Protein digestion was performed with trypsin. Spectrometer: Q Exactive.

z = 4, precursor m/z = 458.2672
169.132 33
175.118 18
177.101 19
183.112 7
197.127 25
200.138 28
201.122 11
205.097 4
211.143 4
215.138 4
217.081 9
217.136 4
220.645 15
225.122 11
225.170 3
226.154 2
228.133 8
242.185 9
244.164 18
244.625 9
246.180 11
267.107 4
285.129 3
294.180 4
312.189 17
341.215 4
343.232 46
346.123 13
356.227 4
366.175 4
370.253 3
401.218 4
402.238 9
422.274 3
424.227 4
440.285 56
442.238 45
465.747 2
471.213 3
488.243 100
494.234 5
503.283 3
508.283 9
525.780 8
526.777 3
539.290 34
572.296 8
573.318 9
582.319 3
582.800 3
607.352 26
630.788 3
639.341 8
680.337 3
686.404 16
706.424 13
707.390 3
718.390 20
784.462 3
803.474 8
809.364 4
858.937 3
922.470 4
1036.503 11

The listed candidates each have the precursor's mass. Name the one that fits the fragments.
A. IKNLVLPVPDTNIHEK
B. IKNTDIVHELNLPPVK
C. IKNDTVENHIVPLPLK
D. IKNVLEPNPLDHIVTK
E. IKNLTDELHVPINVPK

B, that is, IKNTDIVHELNLPPVK. In terms of matched b and y ions, the counts are 3 for A, 10 for B, 4 for C, 3 for D and 5 for E.

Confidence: confident
Annotation: 220.65 y4++ | 242.19 b2 | 246.18 y2 | 294.18 int PPV | 341.22 int LNL | 343.23 y3 | 356.23 b3 | 366.18 int VHE | 422.27 y4-H2O | 440.29 y4 | 494.23 int HELN | 525.78 b9++ | 572.30 b5 | 573.32 b10-H2O++ | 582.32 b10++ | 639.34 b11++